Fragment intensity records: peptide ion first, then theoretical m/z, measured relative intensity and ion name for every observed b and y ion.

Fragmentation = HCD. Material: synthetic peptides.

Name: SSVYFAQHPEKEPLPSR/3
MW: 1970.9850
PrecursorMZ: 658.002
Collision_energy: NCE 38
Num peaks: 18
175.071 150 b2+
175.119 270 y1+
274.140 60 b3+
359.204 180 y3+
472.288 20 y4+
526.790 60 y9++
569.341 529 y5+
595.320 100 y10++
694.868 60 y12++
698.383 110 y6+
768.402 120 y13++
826.478 180 y7+
849.934 40 y14++
955.521 90 y8+
1052.573 999 y9+
1189.632 100 y10+
1317.691 20 y11+
1388.728 20 y12+

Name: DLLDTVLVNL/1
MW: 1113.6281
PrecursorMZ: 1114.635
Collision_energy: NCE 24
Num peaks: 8
246.145 50 y2+
342.202 40 b3+
457.229 90 b4+
458.297 50 y4+
558.277 160 b5+
657.345 669 b6+
770.429 999 b7+
869.498 859 b8+

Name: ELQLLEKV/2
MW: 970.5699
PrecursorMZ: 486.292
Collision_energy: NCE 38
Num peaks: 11
118.086 103 y1+
243.134 253 b2+
244.658 23 y4++
246.181 999 y2+
371.193 138 b3+
375.224 390 y3+
484.277 80 b4+
488.308 368 y4+
601.392 253 y5+
729.451 69 y6+
842.535 11 y7+